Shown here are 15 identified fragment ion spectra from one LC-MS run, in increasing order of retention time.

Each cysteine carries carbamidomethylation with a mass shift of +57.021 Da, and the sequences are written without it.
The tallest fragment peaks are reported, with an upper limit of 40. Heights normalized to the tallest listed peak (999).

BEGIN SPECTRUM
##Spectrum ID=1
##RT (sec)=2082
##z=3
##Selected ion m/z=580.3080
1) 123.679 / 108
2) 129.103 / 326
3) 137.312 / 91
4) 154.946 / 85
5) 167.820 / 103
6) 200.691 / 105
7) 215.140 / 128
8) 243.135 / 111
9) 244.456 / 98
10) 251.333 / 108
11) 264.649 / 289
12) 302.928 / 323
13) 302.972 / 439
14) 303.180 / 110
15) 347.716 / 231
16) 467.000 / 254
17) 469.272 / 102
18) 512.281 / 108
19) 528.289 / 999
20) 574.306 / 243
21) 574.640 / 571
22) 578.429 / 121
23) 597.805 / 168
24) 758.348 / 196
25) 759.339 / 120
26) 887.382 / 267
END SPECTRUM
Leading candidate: QGSKKPLLEDDPQGAR
Posterior probability: 90%
Formula: C73H123N23O26
Matched intensity: 55%
Bonds covered: 4 of 15
From protein: Lethal(3)malignant brain tumor-like protein 2 (L3MBTL2, Q969R5)
Observed mass: 1737.902 Da
Annotated peaks:
int LE-CO 215.140
int LE 243.135
y5++ 264.649
y3 303.180
b5-NH3 512.281
y5 528.289
p-H2O+++ 574.306
p-NH3+++ 574.640
b11-NH3++ 597.805
y7 758.348
y8 887.382

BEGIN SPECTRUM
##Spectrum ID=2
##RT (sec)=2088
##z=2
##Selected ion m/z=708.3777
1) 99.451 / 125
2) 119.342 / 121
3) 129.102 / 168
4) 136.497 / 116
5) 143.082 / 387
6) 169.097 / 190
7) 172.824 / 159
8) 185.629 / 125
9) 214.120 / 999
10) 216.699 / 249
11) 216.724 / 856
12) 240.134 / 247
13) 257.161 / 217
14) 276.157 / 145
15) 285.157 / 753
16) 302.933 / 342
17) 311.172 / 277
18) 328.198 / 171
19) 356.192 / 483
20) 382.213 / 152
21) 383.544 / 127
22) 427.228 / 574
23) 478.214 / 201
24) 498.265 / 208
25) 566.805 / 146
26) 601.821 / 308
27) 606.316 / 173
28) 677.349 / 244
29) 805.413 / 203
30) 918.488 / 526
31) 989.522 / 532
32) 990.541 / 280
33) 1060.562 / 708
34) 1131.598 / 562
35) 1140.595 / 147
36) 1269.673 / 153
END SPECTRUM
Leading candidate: AAAAAAALQAKSDEK
Posterior probability: 99%
Formula: C59H102N18O22
Matched intensity: 68%
Bonds covered: 11 of 14
From protein: Large ribosomal subunit protein uL4 (RPL4, P36578)
Observed mass: 1414.741 Da
Annotated peaks:
y1-H2O 129.102
b2 143.082
b3 214.120
a4 257.161
y2 276.157
b4 285.157
a5 328.198
b5 356.192
b6 427.228
y4 478.214
b7 498.265
y12++ 601.821
y5 606.316
y6 677.349
y7 805.413
y8 918.488
y9 989.522
y10 1060.562
y11 1131.598
b13 1140.595

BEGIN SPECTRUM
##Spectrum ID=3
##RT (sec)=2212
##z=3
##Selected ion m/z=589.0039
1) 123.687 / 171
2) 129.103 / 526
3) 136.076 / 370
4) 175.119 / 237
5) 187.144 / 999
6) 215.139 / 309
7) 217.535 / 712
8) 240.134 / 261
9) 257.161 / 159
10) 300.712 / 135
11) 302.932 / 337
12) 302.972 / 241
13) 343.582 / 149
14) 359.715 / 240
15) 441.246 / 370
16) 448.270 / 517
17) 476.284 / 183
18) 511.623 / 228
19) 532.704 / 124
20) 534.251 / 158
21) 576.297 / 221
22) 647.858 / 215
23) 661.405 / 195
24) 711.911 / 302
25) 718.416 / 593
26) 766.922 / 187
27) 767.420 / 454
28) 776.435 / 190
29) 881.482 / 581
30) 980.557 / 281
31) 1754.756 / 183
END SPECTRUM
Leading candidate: TLQKQSVVYGGKSTIR
Posterior probability: 99%
Formula: C77H133N23O24
Matched intensity: 58%
Bonds covered: 9 of 15
From protein: U4/U6 small nuclear ribonucleoprotein Prp31 (PRPF31, Q8WWY3)
Observed mass: 1763.990 Da
Annotated peaks:
immonium Y 136.076
y1 175.119
a2 187.144
b2 215.139
int QK 257.161
y7++ 359.715
y8++ 441.246
y4 476.284
y12++ 647.858
y6 661.405
y13++ 711.911
y7 718.416
y14-H2O++ 766.922
y14-NH3++ 767.420
y8 881.482
y9 980.557

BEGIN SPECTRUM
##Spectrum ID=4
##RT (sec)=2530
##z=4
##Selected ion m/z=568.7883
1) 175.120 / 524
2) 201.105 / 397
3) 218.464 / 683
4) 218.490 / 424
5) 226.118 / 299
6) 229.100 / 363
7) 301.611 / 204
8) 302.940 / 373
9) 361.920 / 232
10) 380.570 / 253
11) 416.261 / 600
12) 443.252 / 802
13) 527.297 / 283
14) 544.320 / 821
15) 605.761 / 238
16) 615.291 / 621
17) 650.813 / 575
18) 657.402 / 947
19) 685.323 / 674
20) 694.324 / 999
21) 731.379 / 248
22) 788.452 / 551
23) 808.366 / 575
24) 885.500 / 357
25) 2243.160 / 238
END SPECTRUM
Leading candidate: RKGKEDEGEEAASPMLQIQR
Posterior probability: 90%
Formula: C93H158N30O34S
Matched intensity: 74%
Bonds covered: 8 of 19
From protein: Cytoplasmic dynein 1 heavy chain 1 (DYNC1H1, Q14204)
Observed mass: 2271.124 Da
Annotated peaks:
y1 175.120
int PM-CO 201.105
int PM 229.100
y3 416.261
y7++ 443.252
y4-NH3 527.297
y4 544.320
b11++ 615.291
b12++ 650.813
y5 657.402
b13-H2O++ 685.323
b13++ 694.324
y6 788.452
b15++ 808.366
y7 885.500

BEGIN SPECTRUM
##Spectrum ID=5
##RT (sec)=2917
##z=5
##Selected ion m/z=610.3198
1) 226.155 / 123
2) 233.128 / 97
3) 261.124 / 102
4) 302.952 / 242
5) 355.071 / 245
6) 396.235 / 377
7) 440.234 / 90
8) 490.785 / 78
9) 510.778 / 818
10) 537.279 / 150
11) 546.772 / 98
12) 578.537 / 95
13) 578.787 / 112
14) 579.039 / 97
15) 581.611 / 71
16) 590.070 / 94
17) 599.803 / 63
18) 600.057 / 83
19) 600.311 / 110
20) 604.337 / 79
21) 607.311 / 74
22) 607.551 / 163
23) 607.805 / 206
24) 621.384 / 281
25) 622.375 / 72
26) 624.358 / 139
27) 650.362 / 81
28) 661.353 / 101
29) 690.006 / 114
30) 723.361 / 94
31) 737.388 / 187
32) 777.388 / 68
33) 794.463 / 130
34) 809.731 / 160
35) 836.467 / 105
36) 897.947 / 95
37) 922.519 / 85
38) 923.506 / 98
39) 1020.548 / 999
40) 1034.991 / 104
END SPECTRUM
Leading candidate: RAPAPKPYVCLECGKGFGHGAGLLAHQR
Posterior probability: 90%
Formula: C134H211N43O35S2
Matched intensity: 25%
Bonds covered: 9 of 27
From protein: Zinc finger protein 787 (ZNF787, Q6DD87)
Observed mass: 3046.563 Da
Annotated peaks:
b4 396.235
y3 440.234
b9++ 490.785
b6 621.384
y5 624.358
y19+++ 690.006
y21+++ 777.388
y7 794.463
y22+++ 809.731
y17++ 897.947
y9 922.519
Probably mixed in: AQPSVSLGAAYR (2+), giving y5 537.279, y6 650.362, y8 836.467, y10 1020.548

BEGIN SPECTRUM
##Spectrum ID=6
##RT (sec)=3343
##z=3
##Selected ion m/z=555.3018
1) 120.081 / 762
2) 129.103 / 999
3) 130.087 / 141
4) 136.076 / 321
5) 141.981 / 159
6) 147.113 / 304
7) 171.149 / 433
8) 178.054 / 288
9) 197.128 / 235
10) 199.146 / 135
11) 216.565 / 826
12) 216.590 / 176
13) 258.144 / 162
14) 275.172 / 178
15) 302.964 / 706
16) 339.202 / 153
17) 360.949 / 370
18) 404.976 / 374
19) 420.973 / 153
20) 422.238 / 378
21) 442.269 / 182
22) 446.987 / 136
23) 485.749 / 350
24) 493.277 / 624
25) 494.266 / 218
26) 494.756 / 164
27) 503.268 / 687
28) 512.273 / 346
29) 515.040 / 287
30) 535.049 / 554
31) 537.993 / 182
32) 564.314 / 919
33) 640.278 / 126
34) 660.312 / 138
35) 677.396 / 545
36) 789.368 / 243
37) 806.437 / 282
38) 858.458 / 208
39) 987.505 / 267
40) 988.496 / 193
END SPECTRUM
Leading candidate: VVKDLSSEELAAFQK
Posterior probability: 99%
Formula: C74H122N18O25
Matched intensity: 48%
Bonds covered: 9 of 14
From protein: Large ribosomal subunit protein uL11m (MRPL11, Q9Y3B7)
Observed mass: 1662.884 Da
Annotated peaks:
immonium F 120.081
y1-H2O 129.103
y1-NH3 130.087
y1 147.113
a2 171.149
b2 199.146
y2-NH3 258.144
y2 275.172
y6++ 339.202
y3 422.238
b4 442.269
y4 493.277
y5 564.314
y6 677.396
y7 806.437
b8 858.458
b9 987.505

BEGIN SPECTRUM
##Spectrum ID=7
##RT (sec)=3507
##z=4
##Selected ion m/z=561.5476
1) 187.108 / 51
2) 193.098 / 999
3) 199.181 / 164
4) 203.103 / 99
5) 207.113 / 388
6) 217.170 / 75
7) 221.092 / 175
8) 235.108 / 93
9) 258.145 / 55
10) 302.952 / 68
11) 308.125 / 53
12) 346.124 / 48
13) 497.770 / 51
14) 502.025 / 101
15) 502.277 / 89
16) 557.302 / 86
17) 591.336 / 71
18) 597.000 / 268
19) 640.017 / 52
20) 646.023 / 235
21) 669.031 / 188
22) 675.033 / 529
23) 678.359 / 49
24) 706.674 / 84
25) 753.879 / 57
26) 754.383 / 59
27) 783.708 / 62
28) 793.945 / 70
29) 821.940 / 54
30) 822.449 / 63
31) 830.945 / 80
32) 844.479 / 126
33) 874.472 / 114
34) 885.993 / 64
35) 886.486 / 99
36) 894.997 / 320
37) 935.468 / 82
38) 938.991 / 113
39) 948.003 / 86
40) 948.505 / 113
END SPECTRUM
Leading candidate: GYSFTTTAEREIVRDIKEK
Posterior probability: 90%
Formula: C98H159N27O33
Matched intensity: 63%
Bonds covered: 5 of 18
Observed mass: 2242.161 Da
Annotated peaks:
a2 193.098
int TT 203.103
int SF-CO 207.113
b2 221.092
int SF 235.108
y2-H2O 258.145
b3 308.125
y15+++ 597.000
y16+++ 646.023
y17+++ 675.033
y13++ 793.945
y14++ 844.479
y15-H2O++ 885.993
y15-NH3++ 886.486
y15++ 894.997

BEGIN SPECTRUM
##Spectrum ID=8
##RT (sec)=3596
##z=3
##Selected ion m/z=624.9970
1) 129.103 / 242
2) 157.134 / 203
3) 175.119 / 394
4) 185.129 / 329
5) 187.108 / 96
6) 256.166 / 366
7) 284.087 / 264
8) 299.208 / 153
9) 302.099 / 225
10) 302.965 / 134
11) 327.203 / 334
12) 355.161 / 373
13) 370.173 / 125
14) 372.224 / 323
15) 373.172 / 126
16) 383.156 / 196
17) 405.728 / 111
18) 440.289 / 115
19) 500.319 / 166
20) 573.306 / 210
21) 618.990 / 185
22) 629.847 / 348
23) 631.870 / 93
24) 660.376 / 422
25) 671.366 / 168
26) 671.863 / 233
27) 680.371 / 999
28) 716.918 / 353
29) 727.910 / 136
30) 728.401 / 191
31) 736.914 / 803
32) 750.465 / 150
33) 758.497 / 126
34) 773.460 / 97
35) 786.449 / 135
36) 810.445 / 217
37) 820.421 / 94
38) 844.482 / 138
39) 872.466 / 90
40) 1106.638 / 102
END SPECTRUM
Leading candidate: EGDVLTLLESEREARR
Posterior probability: 90%
Formula: C77H133N25O29
Matched intensity: 48%
Bonds covered: 7 of 15
From protein: Small ribosomal subunit protein eS28 (RPS28, P62857)
Observed mass: 1871.969 Da
Annotated peaks:
y1 175.119
b3-H2O 284.087
b3 302.099
b4-H2O 383.156
y9++ 573.306
p-H2O+++ 618.990
y10++ 629.847
y11-H2O++ 671.366
y11-NH3++ 671.863
y11++ 680.371
y12-H2O++ 727.910
y12-NH3++ 728.401
y12++ 736.914
y13++ 786.449
y15++ 872.466
Probably mixed in: LAAAILGGVDQIHIKPGAK (3+), giving b2 185.129, b3 256.166, b4 327.203, y4 372.224, b5 440.289, y5 500.319, y7 750.465, y10 1106.638

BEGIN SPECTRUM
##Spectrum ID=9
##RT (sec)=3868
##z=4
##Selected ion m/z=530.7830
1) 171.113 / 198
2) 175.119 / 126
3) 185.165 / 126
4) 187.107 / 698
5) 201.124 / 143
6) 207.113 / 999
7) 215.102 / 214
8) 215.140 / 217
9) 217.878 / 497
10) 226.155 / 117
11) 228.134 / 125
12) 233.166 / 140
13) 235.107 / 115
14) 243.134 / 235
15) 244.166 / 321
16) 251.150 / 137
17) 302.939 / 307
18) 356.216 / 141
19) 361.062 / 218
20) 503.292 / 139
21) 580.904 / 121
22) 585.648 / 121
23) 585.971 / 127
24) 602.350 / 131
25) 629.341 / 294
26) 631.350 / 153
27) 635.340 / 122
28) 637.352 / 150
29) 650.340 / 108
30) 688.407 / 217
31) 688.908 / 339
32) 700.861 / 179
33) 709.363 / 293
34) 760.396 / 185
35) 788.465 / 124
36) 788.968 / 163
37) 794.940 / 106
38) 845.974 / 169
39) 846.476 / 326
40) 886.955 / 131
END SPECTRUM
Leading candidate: SFLEILHTYQKEQLNTR
Posterior probability: 90%
Formula: C95H150N26O29
Matched intensity: 29%
Bonds covered: 7 of 16
From protein: Paired amphipathic helix protein Sin3b (SIN3B, O75182)
Observed mass: 2119.103 Da
Annotated peaks:
y1 175.119
a2 207.113
b2 235.107
int LEI 356.216
y4 503.292
y15+++ 629.341
y5 631.350
y11++ 709.363
y6 760.396
y14++ 886.955

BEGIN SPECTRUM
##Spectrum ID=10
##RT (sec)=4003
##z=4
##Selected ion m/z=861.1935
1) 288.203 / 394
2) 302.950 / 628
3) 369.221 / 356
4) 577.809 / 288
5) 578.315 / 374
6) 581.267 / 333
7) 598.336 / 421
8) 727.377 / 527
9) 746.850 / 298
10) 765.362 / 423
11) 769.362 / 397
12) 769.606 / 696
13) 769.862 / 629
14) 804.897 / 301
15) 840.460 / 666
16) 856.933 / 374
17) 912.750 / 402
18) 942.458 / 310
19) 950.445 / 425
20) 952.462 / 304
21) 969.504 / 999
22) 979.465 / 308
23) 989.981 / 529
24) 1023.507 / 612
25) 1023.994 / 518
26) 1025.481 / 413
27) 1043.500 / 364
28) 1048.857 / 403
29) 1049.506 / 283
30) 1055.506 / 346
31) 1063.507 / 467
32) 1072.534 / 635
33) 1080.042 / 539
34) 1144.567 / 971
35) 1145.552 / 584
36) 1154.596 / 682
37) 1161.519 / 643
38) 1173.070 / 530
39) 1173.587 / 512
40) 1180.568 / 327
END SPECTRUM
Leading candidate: LLACIASRPGQCGRADGYVLEGKELEFYLR
Posterior probability: 90%
Formula: C151H241N43O45S2
Matched intensity: 42%
Bonds covered: 11 of 29
From protein: Small ribosomal subunit protein eS8 (RPS8, P62241)
Observed mass: 3440.745 Da
Annotated peaks:
y2 288.203
y9++ 577.809
y9++ iso1 578.315
y4 598.336
y5 727.377
y6 840.460
p-NH3++++ 856.933
y7-NH3 952.462
y7 969.504
b19++ 1023.507
y27+++ 1048.857
y28+++ 1072.534
b20++ 1080.042
b21++ 1144.567
b22++ 1173.070

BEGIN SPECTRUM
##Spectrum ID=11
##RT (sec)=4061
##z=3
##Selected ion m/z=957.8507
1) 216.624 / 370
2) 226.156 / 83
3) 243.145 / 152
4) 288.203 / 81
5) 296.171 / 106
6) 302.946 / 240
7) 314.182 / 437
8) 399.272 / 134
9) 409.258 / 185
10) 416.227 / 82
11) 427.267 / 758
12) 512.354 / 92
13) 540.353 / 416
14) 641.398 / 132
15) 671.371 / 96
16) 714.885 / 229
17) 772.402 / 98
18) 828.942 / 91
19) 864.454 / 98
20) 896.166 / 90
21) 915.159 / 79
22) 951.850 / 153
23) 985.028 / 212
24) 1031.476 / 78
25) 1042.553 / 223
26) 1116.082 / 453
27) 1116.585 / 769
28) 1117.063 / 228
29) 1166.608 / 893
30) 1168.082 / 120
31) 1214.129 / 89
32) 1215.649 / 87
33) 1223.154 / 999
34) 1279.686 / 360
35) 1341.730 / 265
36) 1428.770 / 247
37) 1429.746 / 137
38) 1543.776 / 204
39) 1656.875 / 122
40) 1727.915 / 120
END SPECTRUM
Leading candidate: AGGKILTFDQLALDSPKGCGTVLLSGPR
Posterior probability: 90%
Formula: C126H211N35O39S
Matched intensity: 86%
Bonds covered: 14 of 27
From protein: Large ribosomal subunit protein eL18 (RPL18, Q07020)
Observed mass: 2870.530 Da
Annotated peaks:
int PK 226.156
int GGK 243.145
b4-H2O 296.171
b4 314.182
a5 399.272
b5-H2O 409.258
y4 416.227
b5 427.267
a6 512.354
b6 540.353
b7 641.398
y13++ 671.371
y14++ 714.885
y15++ 772.402
y16++ 828.942
y17++ 864.454
y25+++ 896.166
p-H2O+++ 951.850
y19++ 985.028
y20++ 1042.553
y21++ 1116.082
y11 1116.585
y22++ 1166.608
y23-H2O++ 1214.129
y23++ 1223.154
y24++ 1279.686
y13 1341.730
y14 1428.770
y15 1543.776
y16 1656.875
y17 1727.915

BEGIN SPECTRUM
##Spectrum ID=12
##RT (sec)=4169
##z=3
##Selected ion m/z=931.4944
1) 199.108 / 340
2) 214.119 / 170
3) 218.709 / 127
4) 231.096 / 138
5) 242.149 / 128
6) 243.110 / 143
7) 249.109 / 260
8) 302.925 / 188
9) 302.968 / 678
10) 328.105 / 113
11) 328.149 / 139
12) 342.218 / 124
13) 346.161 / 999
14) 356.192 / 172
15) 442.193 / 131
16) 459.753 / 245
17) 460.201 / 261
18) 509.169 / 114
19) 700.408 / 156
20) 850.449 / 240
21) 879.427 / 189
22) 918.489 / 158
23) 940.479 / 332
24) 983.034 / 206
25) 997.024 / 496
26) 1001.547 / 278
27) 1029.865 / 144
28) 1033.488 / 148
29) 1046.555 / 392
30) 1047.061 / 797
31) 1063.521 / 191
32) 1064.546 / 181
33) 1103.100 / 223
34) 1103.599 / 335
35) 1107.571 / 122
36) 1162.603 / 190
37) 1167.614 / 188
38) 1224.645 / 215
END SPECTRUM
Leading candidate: SKKNEIMVAPDKDYFLIVIQNPTE
Posterior probability: 90%
Formula: C126H202N30O39S
Matched intensity: 59%
Bonds covered: 9 of 23
From protein: Dynein light chain roadblock-type 1 (DYNLRB1, Q9NP97)
Observed mass: 2791.461 Da
Annotated peaks:
b2-NH3 199.108
y2-H2O 231.096
int IQ 242.149
int QN 243.110
y2 249.109
y3-H2O 328.149
y3 346.161
int IQN 356.192
y4-H2O 442.193
y4 460.201
b6 700.408
b16++ 940.479
b17++ 997.024
b9 1001.547
b18++ 1046.555
b18++ iso1 1047.061
b19++ 1103.100
b19++ iso1 1103.599

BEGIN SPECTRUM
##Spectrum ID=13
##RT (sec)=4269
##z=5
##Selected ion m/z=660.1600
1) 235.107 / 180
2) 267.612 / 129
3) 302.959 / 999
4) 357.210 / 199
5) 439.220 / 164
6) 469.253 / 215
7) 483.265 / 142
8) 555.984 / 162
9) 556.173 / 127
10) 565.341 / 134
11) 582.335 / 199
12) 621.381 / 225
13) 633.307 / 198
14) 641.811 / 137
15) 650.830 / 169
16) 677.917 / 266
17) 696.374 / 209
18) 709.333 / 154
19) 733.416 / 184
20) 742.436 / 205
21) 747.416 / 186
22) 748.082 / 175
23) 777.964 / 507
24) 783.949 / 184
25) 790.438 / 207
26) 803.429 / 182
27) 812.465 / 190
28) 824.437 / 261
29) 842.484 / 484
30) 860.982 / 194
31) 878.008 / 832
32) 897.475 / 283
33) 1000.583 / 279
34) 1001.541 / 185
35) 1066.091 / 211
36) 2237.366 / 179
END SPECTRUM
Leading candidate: FAHLLNQSQQDFLAEAELLKLQEEVVRK
Posterior probability: 90%
Formula: C148H238N40O45
Matched intensity: 45%
Bonds covered: 12 of 27
From protein: Ras GTPase-activating-like protein IQGAP3 (IQGAP3, Q86VI3)
Observed mass: 3295.764 Da
Annotated peaks:
b4 469.253
b5 582.335
y10++ 621.381
b11-NH3++ 633.307
b11++ 641.811
y11++ 677.917
b6 696.374
y12++ 742.436
y13++ 777.964
b7 824.437
y14++ 842.484
y15++ 878.008
y8 1000.583

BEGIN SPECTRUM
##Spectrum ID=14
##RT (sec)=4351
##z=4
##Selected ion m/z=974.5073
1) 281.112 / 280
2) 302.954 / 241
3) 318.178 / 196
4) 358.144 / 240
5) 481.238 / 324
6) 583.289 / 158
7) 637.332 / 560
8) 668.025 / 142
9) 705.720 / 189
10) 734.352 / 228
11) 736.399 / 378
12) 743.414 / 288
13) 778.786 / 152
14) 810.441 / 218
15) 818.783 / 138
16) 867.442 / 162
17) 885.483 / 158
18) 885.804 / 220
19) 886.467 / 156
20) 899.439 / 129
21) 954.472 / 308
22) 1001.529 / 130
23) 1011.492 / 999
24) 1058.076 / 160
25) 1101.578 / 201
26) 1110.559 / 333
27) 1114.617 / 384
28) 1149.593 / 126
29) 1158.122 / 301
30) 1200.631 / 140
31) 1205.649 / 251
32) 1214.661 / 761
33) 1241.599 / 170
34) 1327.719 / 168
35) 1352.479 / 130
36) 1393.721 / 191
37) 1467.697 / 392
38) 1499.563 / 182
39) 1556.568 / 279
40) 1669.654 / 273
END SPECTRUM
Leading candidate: EAPPMEKPEVVKTHLRDMIILPEMVGSMVGVYNGK
Posterior probability: 90%
Formula: C172H284N44O50S4
Matched intensity: 61%
Bonds covered: 12 of 34
From protein: Small ribosomal subunit protein uS19 (RPS15, P62841)
Observed mass: 3894.000 Da
Annotated peaks:
y3 318.178
int PME 358.144
y4 481.238
int PPMEK 583.289
y6 637.332
y14++ 734.352
y7 736.399
y8 867.442
b23+++ 885.483
y9 954.472
y10 1011.492
b19++ 1101.578
y11 1110.559
b20-NH3++ 1149.593
b20++ 1158.122
b21-H2O++ 1205.649
b21++ 1214.661
y12 1241.599
b23++ 1327.719
y14 1467.697

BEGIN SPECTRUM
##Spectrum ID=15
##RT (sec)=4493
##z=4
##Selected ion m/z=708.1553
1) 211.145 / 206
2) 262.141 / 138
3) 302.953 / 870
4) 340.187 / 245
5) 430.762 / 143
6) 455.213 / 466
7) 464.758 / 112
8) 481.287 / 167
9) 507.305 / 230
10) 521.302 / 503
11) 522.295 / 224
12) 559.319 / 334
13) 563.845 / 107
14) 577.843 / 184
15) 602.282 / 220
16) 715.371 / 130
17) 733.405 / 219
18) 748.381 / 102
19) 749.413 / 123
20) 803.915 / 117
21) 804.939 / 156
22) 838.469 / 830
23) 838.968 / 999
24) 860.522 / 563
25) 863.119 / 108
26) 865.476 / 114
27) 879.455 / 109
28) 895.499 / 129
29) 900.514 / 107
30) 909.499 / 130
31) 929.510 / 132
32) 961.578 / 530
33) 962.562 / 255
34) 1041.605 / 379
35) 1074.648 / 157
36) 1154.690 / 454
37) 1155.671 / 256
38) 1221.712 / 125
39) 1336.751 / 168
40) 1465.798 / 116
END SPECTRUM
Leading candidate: KLEKATQELIPIEDFITPLKFLDK
Posterior probability: 90%
Formula: C133H217N29O38
Matched intensity: 73%
Bonds covered: 11 of 23
From protein: Large ribosomal subunit protein mL40 (MRPL40, Q9NQ50)
Observed mass: 2828.592 Da
Annotated peaks:
int IP 211.145
y2 262.141
int PIE 340.187
y7++ 430.762
int PIED 455.213
b8++ 464.758
y8++ 481.287
b9++ 521.302
y4 522.295
y14+++ 559.319
b10++ 577.843
int PIEDF 602.282
int PIEDFI 715.371
y12++ 733.405
b14++ 804.939
y14++ 838.469
y14++ iso1 838.968
y7 860.522
y8 961.578
b9 1041.605
y9 1074.648
b10 1154.690
y10 1221.712
y11 1336.751
y12 1465.798

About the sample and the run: Sample species: Homo sapiens. Affinity purification–mass spectrometry to identify interaction partners of the histone acetyltransferase KAT6A. FLAG-HA-tagged wild-type KAT6A, a winged helix WH1 KQ-AA DNA-binding mutant and a FLAG-HA-GFP control were stably expressed in HEK293 cells and immunoprecipitated, in biological triplicates. Whole cell NP-40 extracts; FLAG M2 agarose immunoprecipitation; on-bead trypsin digestion after reduction/alkylation; nanoLC C18 25 cm, 50-min gradient; Q Exactive HF data-dependent top10 acquisition, label free. Conditions of this sample: strain: HEK293; material: cells; extract: FLAG immunoprecipitation. Proteolytic enzyme: trypsin. How were the spectra acquired? On Q Exactive HF, using HCD.